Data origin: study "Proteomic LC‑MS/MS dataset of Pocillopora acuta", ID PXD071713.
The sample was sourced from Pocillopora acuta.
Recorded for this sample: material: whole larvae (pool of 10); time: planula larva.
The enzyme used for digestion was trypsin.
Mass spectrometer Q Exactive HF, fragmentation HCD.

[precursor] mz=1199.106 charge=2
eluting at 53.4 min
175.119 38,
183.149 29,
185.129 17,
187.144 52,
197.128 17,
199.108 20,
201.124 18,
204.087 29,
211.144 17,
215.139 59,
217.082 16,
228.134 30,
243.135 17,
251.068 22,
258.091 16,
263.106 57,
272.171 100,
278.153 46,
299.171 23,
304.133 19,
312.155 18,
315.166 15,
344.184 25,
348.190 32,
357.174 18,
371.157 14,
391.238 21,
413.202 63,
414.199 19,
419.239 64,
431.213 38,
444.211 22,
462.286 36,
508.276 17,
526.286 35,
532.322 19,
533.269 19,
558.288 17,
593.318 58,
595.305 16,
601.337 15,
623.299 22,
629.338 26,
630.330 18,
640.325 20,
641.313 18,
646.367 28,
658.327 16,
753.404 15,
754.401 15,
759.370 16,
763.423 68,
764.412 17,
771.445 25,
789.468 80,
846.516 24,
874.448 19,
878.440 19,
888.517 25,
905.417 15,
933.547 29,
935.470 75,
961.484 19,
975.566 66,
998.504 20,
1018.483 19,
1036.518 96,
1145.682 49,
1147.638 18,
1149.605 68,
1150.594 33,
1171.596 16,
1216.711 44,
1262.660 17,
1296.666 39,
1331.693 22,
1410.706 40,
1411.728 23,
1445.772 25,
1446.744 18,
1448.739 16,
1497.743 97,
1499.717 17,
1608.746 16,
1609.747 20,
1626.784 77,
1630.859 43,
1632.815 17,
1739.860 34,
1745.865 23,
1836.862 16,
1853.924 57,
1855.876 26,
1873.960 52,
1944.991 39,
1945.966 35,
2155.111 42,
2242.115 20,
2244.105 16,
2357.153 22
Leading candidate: TLESINLESNFLTGDGIMAIMK [0.99]
Chemical formula: C104H173N25O35S2
Monoisotopic mass: 2396.1967 Da
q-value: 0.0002
Residues the ladder does not order: T1-L2, G16-I17, M18-A19, M21-K22
Peak assignments: 278.153 = y2 +MK, 391.238 = y3 +I, 593.318 = y5 +MA, 763.423 = y7 +GI, 878.440 = y8 +D, 935.470 = y9 +G, 1036.518 = y10 +T, 1149.605 = y11 +L, 1296.666 = y12 +F, 1410.706 = y13 +N, 1497.743 = y14 +S, 1626.784 = y15 +E, 1739.860 = y16 +L, 1853.924 = y17 +N, 215.139 = b2 +TL, 344.184 = b3 +E, 431.213 = b4 +S, 1609.747 = y15-NH3, 1836.862 = y17-NH3, 197.128 = b2-H2O, 413.202 = b4-H2O, 526.286 = b5-H2O, 640.325 = b6-H2O, 641.313 = b6-NH3, 753.404 = b7-H2O, 754.401 = b7-NH3, 187.144 = a2, 315.166 = internal SIN, 357.174 = internal NLE, 444.211 = internal ESIN